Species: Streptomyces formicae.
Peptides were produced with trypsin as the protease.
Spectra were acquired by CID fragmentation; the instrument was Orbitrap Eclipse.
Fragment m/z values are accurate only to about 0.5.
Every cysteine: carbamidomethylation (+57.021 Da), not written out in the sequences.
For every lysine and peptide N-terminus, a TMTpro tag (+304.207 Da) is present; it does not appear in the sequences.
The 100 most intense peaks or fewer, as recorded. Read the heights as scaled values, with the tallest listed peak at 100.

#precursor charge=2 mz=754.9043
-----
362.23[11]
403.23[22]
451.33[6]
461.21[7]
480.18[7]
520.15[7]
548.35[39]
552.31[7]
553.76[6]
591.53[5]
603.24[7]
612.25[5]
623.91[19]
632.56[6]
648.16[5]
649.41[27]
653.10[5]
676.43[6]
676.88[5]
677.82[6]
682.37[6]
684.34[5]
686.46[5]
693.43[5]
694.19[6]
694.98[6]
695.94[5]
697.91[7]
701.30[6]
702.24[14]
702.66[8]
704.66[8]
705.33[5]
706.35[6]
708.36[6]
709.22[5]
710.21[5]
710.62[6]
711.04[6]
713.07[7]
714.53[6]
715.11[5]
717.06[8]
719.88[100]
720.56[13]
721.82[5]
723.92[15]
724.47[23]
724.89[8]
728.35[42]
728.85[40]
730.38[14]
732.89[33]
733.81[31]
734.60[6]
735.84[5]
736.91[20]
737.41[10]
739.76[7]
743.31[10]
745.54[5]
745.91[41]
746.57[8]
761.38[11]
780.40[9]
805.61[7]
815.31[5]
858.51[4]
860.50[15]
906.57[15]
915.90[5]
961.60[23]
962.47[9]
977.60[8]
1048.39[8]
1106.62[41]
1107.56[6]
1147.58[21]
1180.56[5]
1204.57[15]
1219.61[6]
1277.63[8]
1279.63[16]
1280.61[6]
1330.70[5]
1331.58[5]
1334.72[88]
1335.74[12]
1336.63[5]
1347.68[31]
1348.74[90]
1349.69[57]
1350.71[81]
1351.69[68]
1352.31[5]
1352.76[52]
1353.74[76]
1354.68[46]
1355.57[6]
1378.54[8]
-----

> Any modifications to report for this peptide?
No, there is none to report.

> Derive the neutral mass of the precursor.
(m/z − 1.00728) × 2 = 1507.794 Da.

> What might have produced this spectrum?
{"GWTVGTAEIDR": "99%"}

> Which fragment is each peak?
y3 403.23 | y5 603.24 | y7 761.38 | y8 860.50 | y9 961.60 | y10 1147.58 | b1 362.23 | b2 548.35 | b3 649.41 | b5 805.61 | b6 906.57 | b7 977.60 | b8 1106.62 | b9 1219.61 | b10 1334.72 | y6-H2O 686.46 | y7-H2O 743.31 | b4-H2O 730.38 | a4 720.56 | precursor-H2O 2+ 745.91 | y9 13C 962.47 | b8 13C 1107.56 | b10 13C 1335.74

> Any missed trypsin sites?
None present.

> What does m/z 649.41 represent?
That's b3 at m/z 649.41, in other words the first 3 residues (GWT), charge 1+.